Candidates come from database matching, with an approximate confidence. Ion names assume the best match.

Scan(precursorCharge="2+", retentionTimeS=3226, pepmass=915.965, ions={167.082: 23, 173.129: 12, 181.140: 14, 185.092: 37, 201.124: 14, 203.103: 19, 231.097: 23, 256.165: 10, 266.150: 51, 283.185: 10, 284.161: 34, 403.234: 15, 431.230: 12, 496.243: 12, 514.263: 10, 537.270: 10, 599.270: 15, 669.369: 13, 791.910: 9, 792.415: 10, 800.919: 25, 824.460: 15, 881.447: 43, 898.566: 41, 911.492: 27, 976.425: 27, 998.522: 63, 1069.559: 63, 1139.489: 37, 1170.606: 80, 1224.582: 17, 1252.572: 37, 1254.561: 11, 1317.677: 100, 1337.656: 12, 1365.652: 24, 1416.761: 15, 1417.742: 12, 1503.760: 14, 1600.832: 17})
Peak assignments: 181.140 [y1 +R[Label:13C(6)]], 824.460 [y7], 911.492 [y8 +S], 998.522 [y9 +S], 1069.559 [y10 +A], 1170.606 [y11 +T], 1317.677 [y12 +F], 1600.832 [y15 +PSV], 800.919 [y15²⁺], 231.097 [b2 +TE], 791.910 [y15-H2O²⁺], 792.415 [y15-NH3²⁺], 496.243 [b5-H2O], 203.103 [a2], 167.082 [internal PS-H2O], 185.092 [internal PS], 266.150 [internal PSV-H2O], 284.161 [internal PSV], 431.230 [internal PSVF]
Shortlist: {"TEPSVFTASSSNSELIR[Label:13C(6)]": 0.99}
PTMs: a heavy SILAC label on R17
Monoisotopic mass: 1829.9103 Da
Cleavages seen: 8 of 16
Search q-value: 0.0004
Protein match: Deubiquitinating protein VCPIP1 (VCPIP1, Q96JH7)
Position in protein: 1067-1083
Species: Homo sapiens

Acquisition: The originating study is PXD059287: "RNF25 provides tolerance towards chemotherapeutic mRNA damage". Sample species: Homo sapiens. Conditions of this sample: strain: HAP1; material: cells; dose: 5 µM; time: 4 hours; extract: diGly (ubiquitin remnant) peptide enrichment. Cleaved with trypsin. The measurements used Q Exactive Plus as the mass spectrometer and HCD for fragmentation.